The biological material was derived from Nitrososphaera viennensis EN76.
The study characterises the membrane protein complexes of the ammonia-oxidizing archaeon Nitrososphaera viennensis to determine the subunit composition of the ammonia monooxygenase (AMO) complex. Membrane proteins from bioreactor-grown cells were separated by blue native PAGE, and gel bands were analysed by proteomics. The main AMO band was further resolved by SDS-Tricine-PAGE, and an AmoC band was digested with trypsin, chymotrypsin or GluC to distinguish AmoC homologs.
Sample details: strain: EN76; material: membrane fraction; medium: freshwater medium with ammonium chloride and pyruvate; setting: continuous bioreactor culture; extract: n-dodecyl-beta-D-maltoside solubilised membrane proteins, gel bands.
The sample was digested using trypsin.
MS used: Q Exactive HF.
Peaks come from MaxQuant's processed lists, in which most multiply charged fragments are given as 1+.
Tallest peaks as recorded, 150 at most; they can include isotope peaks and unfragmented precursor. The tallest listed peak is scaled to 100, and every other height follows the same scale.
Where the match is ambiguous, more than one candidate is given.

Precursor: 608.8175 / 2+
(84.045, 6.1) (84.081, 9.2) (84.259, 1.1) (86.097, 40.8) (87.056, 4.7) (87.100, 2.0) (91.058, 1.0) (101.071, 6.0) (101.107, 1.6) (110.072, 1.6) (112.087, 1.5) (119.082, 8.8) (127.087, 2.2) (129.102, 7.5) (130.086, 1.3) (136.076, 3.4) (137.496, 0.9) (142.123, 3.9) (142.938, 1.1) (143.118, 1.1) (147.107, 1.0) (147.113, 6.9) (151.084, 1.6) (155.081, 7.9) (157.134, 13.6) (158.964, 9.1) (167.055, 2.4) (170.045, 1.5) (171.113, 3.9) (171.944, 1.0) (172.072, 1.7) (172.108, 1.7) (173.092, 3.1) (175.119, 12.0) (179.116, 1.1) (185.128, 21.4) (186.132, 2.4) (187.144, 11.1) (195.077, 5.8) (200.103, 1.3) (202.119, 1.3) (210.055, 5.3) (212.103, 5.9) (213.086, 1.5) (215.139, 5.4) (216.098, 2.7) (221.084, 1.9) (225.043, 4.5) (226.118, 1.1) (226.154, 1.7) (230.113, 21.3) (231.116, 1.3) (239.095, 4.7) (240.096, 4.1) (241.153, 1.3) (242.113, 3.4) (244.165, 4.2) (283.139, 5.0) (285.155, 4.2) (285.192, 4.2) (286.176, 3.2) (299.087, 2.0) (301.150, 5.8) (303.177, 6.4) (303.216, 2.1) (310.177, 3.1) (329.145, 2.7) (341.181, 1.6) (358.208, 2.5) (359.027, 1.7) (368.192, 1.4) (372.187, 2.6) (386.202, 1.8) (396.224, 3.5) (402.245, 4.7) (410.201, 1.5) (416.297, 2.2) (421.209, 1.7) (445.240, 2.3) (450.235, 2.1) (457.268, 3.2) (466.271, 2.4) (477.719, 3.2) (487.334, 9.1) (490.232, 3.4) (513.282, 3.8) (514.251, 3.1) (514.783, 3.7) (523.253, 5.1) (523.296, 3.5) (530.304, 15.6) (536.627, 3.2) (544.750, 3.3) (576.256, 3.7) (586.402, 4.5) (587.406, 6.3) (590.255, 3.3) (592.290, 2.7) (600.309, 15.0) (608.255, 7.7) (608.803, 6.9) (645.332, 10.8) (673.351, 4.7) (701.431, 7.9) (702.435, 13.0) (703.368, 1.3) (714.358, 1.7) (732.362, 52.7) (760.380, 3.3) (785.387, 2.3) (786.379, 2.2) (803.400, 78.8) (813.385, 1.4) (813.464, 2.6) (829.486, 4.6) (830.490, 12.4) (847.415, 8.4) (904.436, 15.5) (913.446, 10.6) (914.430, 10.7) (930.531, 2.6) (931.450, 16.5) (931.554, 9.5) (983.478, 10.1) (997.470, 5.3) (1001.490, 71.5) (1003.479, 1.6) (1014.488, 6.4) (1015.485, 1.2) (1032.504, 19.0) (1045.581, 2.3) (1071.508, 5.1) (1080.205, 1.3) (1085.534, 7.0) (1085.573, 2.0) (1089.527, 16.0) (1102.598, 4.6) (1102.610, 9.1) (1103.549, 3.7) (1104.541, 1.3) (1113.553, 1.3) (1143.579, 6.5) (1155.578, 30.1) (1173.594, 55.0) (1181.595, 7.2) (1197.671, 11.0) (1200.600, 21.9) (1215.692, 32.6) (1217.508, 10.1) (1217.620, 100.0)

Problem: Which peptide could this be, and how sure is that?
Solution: LATQASDQVQR
Reliability: 99%

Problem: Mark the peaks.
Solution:
84.045 → Imm-Q-NH3
86.097 → Imm-L/I
87.100 → Imm-L/I iso1
101.071 → Imm-Q
112.087 → Imm-R-NH3
157.134 → a2
175.119 → y1
185.128 → b2
186.132 → b2 iso1
283.139 → int(ATQ-H2O)
286.176 → b3
301.150 → int(ATQ)
303.177 → y2
372.187 → int(ATQA)
396.224 → b4-H2O
402.245 → y3
513.282 → y4-NH3
530.304 → y4
600.309 → precursor-NH3 2+
645.332 → y5
714.358 → y6-H2O
732.362 → y6
785.387 → y7-H2O
786.379 → y7-NH3
803.400 → y7
913.446 → y8-H2O
914.430 → y8-NH3
931.450 → y8
1014.488 → y9-H2O
1015.485 → y9-H2O iso1
1032.504 → y9
1085.534 → y10-H2O
1103.549 → y10

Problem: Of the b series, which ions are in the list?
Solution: b2 and b3.

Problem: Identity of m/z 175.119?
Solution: The m/z 175.119 peak is y1, meaning the last residue (R), charge 1+.